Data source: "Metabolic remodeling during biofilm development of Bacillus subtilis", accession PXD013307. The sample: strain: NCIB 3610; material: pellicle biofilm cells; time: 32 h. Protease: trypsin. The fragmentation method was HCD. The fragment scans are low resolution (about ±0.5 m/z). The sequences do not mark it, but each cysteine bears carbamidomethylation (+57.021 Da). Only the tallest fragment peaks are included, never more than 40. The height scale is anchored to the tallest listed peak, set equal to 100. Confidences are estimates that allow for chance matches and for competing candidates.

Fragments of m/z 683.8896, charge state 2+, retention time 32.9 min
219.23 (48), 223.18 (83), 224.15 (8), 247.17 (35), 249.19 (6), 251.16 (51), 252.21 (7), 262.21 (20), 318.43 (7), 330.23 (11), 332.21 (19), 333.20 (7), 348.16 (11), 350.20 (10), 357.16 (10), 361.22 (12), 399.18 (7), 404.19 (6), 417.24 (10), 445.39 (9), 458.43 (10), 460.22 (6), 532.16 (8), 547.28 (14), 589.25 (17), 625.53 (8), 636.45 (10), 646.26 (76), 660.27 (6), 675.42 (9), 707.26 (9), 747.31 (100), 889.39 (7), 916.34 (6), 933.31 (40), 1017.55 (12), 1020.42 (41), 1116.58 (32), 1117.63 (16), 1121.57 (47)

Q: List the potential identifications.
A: HIVTNAALSVVDK
How sure: very high, 99%

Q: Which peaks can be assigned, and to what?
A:
  262.21 y2 +DK
  361.22 y3 +V
  460.22 y4 +V
  660.27 y6 +LS
  1017.55 y10
  1116.58 y11 +V
  251.16 b2 +HI
  350.20 b3 +V
  636.45 b6 +TNA
  707.26 b7 +A
  332.21 b3-H2O
  889.39 b9-H2O
  223.18 a2
  547.28 y5 or b5-H2O
  1117.63 y11 M+1

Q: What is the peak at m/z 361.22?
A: What appears at m/z 361.22 is y3, namely the last 3 residues (VDK), charge 1+.

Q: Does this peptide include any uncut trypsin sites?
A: No site was missed.

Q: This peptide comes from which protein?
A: Putative acyl-CoA dehydrogenase YdbM (ydbM, P96608), residues 322 to 334.